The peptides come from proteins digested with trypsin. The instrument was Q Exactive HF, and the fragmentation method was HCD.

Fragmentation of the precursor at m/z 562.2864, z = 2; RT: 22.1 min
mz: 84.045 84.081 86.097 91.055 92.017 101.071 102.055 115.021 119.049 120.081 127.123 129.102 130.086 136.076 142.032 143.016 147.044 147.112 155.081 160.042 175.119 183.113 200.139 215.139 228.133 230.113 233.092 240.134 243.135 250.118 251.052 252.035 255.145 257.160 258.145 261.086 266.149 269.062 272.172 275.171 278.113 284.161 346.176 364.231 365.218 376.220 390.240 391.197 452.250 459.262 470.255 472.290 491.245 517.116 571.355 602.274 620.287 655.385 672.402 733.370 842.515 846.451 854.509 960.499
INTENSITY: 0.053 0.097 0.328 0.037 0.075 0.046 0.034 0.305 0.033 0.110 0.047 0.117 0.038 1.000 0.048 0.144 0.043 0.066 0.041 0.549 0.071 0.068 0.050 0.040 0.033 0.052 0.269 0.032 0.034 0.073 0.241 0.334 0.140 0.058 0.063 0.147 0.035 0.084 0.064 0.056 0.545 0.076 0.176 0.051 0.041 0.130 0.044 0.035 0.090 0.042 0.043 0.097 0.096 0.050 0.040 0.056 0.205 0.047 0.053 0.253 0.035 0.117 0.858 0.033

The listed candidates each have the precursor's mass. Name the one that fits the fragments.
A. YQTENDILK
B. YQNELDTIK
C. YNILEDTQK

Chosen: C (YNILEDTQK).

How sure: 99%
Peak labels: 136.076 [Y immonium], 278.113 [b2], 86.097 [L/I immonium], 733.370 [y6], 620.287 [y5], 261.086 [b2-NH3], 376.220 [y3], 129.102 [y1-H2O], 846.451 [y7], 84.081 [K-NH3 immonium], 491.245 [y4], 250.118 [a2], 147.112 [y1], 258.145 [y2-NH3], 257.160 [y2-H2O], 275.171 [y2], 602.274 [y5-H2O], 84.045 [E-H2O immonium], 101.071 [Q immonium], 130.086 [y1-NH3], 391.197 [b3], 102.055 [E immonium], 960.499 [y8]